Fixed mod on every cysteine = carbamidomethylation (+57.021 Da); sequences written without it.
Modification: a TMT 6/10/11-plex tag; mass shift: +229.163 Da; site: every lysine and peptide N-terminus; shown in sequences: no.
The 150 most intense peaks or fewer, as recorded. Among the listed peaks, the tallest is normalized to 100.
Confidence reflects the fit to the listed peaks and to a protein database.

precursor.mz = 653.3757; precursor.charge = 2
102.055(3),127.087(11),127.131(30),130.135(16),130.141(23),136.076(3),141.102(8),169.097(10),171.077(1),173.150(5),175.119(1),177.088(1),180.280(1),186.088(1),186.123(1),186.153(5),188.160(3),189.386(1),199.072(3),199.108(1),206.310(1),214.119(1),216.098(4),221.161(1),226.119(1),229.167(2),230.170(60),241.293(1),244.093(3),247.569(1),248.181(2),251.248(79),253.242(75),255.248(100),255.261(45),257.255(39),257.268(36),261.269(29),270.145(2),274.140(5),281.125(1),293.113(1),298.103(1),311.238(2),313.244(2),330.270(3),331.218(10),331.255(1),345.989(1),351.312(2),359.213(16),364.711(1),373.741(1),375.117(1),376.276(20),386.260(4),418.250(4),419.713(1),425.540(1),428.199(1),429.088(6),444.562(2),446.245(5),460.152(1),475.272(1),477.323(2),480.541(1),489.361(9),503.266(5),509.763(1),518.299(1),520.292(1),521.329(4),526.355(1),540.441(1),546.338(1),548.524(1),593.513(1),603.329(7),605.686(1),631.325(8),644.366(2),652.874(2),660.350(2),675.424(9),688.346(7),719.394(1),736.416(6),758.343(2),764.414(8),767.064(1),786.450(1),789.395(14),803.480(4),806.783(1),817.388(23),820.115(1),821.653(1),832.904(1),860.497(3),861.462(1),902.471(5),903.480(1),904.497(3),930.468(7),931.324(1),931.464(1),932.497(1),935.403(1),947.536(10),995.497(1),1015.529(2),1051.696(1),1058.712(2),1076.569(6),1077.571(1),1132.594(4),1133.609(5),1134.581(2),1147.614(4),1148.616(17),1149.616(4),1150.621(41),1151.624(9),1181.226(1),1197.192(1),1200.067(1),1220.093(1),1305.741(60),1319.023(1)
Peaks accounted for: {"376.276": "y1", "489.361": "y2", "675.424": "y4", "803.480": "y5", "860.497": "y6", "947.536": "y7", "359.213": "b1", "446.245": "b2", "503.266": "b3", "631.325": "b4", "688.346": "b5", "817.388": "b6", "930.468": "b7", "786.450": "y5-NH3", "331.218": "a1", "418.250": "a2", "475.272": "a3", "603.329": "a4", "660.350": "a5", "789.395": "a6", "644.366": "precursor-H2O²⁺", "1305.741": "precursor", "102.055": "imm(E)", "230.170": "intact tag", "127.131": "reporter", "130.135": "reporter", "130.141": "reporter", "931.464": "b7 13C"}
Suggested sequence: ESGQGEIK, probability 99%
PTMs: only the fixed ones
Monoisotopic mass: 1304.7342 Da
Mass error: +2.0 ppm
Matched intensity: 35%
Backbone bonds with an ion: 7 of 7
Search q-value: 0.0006
Species: Cyprinodon variegatus
Neutral mass: 1304.737 Da
Order taken from the database: none

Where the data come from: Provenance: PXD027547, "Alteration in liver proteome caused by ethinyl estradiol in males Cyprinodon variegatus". The specimen is from Cyprinodon variegatus. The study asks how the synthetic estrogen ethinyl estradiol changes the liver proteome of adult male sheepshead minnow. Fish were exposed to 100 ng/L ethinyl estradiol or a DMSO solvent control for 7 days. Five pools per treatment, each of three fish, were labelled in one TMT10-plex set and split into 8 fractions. Sample conditions: run type: fraction series; material: liver; sex: male; TMT mix: 5 ethinyl estradiol 100 ng/L pools and 5 solvent control (DMSO) pools; time: 7 days exposure. The protease used was trypsin. The peptides were measured on LTQ Orbitrap Elite.